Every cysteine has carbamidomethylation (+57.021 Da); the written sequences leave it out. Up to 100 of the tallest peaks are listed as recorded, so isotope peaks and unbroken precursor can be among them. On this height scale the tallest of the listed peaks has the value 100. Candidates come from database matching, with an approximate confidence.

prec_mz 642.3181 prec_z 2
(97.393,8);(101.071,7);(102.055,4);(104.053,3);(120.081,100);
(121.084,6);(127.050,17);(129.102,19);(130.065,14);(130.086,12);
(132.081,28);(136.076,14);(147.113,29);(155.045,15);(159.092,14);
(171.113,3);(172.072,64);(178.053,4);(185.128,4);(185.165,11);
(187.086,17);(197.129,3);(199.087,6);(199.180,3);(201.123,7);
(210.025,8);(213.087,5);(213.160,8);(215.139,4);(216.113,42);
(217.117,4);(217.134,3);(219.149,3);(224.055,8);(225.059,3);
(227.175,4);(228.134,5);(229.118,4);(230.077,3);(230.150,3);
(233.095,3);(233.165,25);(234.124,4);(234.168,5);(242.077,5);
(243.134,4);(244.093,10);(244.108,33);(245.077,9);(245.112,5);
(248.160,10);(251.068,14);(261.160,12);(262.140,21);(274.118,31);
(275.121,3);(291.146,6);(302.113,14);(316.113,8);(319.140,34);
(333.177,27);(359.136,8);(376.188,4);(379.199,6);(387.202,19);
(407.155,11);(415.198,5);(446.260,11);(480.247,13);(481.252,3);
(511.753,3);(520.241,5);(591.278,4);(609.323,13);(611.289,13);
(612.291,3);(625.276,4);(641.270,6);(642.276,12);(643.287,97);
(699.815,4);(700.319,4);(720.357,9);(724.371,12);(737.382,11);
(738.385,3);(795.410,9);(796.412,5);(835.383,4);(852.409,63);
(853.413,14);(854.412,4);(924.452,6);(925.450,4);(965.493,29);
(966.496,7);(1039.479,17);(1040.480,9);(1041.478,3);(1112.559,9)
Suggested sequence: GNFLDQYLADK
Certainty: very high, 99%
PTMs: none
Error: +1.8 ppm
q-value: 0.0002
Source protein: DNA/RNA non-specific endonuclease (PLOB_00004703, A0ABN8N6U5)
Position in protein: 340-350
Measured neutral mass: 1282.622 Da
Residues the ladder does not order: G1-N2
Ion assignments:
147.113	y1
262.140	y2
333.177	y3
446.260	y4
609.323	y5
737.382	y6
852.409	y7
965.493	y8
1112.559	y9
172.072	b2
319.140	b3
129.102	y1-H2O
130.086	y1-NH3
720.357	y6-NH3
835.383	y7-NH3
155.045	b2-NH3
302.113	b3-NH3
415.198	b4-NH3
291.146	a3
185.128	int. LA
201.123	int. LD-CO
229.118	int. LD
233.165	int. FL-CO
244.093	int. DQ
261.160	int. FL
376.188	int. FLD
407.155	int. DQY
520.241	int. LDQY
101.071	Q immonium
120.081	F immonium
136.076	Y immonium
121.084	F immonium M+1
234.168	int. FL-CO M+1
738.385	y6 M+1
853.413	y7 M+1
854.412	y7 M+2
966.496	y8 M+1
Apparently also in the isolation window: GWDEALMTMTK (2+), giving b2 244.108, y2 248.160, b3 359.136, y3 379.199, y4 480.247, y5 611.289, y6 724.371, y7 795.410, y8 924.452, y9 1039.479

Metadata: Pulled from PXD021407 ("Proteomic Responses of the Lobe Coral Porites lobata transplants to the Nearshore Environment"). Species: Porites lobata. The sample: material: coral fragment; extract: host S9 post-mitochondrial protein fraction, tryptic digest. Digestion: trypsin. Recorded with HCD fragmentation (instrument: Q Exactive).